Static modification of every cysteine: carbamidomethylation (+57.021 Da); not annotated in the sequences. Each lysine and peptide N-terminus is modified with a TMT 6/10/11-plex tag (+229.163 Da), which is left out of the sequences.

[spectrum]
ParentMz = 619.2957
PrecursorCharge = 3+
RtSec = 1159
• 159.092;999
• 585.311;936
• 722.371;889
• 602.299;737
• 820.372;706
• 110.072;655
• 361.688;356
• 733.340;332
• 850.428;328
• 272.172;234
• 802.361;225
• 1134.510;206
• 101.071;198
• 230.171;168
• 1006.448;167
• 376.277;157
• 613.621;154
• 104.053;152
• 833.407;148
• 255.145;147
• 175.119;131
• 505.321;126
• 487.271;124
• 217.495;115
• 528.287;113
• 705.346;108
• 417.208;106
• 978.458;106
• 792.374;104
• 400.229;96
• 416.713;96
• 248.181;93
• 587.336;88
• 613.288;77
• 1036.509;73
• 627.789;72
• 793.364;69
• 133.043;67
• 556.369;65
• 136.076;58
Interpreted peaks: 159.092 [imm W], 585.311 [y_5], 722.371 [y_6], 602.299 [b_4], 820.372 [b_6], 110.072 [imm H], 361.688 [y_6++], 733.340 [b_5], 850.428 [y_7], 272.172 [y_2], 802.361 [b_6-H2O], 1134.510 [b_8], 101.071 [imm Q], 230.171 [tag ion], 1006.448 [b_7], 613.621 [prec-NH3+++], 104.053 [imm M], 833.407 [y_7-NH3], 255.145 [y_2-NH3], 175.119 [y_1], 487.271 [b_3], 528.287 [y_4], 705.346 [y_6-NH3], 417.208 [y_7-NH3++], 978.458 [a_7], 792.374 [a_6], 400.229 [y_3], 613.288 [prec-H2O+++], 1036.509 [y_8], 627.789 [y_10++]
Matches: {"GAEDMSWQHGQQPR": 0.99}
Modified residues: only the fixed ones; Mass error: +1.0 ppm; Matched intensity: 90%; Bonds covered: 11 of 13; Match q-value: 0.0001

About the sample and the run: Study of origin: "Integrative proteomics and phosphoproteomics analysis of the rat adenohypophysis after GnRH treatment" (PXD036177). Organism(s): Rattus norvegicus. Conditions of this sample: material: adenohypophysis; multiplexed conditions: negative control and GnRH (gonadorelin) treated. Proteins were cut into peptides with trypsin. How were the spectra acquired? On Q Exactive HF, using HCD.